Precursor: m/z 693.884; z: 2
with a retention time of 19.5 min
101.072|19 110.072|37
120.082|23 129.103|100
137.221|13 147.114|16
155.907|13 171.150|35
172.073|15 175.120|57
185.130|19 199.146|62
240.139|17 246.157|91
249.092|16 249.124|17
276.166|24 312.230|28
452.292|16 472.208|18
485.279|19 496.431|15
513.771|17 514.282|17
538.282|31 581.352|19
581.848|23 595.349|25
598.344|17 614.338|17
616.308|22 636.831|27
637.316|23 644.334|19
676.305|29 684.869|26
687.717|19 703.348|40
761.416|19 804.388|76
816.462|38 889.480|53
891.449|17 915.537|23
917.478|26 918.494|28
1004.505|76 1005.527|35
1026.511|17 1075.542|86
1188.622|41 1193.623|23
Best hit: VVLASITSPQESR
ID confidence: 99%
Runners-up: nothing close
Modified residues: none
Molecular formula: C59H103N17O21
Calculated monoisotopic mass: 1385.7514 Da
Share of listed intensity explained: 38%
Cleavages seen: 8 of 12
Measured neutral mass: 1385.753 Da
Interpreted peaks:
101.07: imm(Q)
171.15: a2
175.12: y1
199.15: b2
312.23: b3
452.29: b5-H2O
538.28: y10++
616.31: y5
703.35: y6
804.39: y7
917.48: y8
1004.51: y9
1075.54: y10
1188.62: y11

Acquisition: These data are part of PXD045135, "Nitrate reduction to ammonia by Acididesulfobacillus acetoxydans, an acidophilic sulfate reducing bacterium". The sample is from Acididesulfobacillus acetoxydans. Experimental condition: strain: DSM 29876; material: cells; medium: anoxic basal medium with glycerol and yeast extract; time: mid-exponential phase; treatment: nitrate as electron acceptor (20 mM nitrate). enzyme=trypsin. Recorded with HCD fragmentation (instrument: Orbitrap Exploris 480).